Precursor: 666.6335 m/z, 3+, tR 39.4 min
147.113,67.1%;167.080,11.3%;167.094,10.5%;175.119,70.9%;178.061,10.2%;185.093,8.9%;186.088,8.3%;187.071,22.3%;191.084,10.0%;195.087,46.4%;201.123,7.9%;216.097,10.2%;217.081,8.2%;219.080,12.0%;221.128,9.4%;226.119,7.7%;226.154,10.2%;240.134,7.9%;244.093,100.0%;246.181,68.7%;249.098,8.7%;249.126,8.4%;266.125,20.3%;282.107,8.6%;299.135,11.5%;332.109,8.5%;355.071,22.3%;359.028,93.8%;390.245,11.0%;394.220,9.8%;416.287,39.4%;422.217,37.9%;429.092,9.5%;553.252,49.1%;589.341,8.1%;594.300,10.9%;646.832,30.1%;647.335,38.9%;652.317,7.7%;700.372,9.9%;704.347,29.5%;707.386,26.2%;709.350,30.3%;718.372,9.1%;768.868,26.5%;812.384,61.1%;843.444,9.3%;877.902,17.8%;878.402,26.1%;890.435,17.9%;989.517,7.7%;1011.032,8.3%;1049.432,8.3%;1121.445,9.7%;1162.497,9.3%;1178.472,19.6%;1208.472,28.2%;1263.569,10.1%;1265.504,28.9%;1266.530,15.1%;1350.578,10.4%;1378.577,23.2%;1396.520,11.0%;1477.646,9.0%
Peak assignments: y1 at 147.113, a3 at 216.097, b3 at 244.093, y2 at 246.181, int(SED) at 332.109, y4 at 416.287, y12^2 at 646.832, y12^2 M+1 at 647.335, y13^2 at 704.347, y14^2 at 768.868, y15^2 at 812.384, y16^2 at 877.902, y16^2 M+1 at 878.402
Putative peptide: GGEMSEDYNGAREADGIVK - secure, 99%
Formula: C81H128N24O33S
Calculated monoisotopic mass: 1996.8796 Da
Matched intensity: 37%
Cleavages seen: 8 of 18
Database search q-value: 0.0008
Source protein: Protein disulfide-isomerase (DPMN_114495, A0A9D4QRL5)
Species: Dreissena polymorpha
Observed mass: 1996.879 Da
Stretches of unproven order: G1-E3, Y8-D15, G16-I17

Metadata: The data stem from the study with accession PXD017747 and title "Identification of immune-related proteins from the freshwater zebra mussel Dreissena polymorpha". Sample: Dreissena polymorpha. The digestion used trypsin. Mass spectrometer: Q Exactive HF.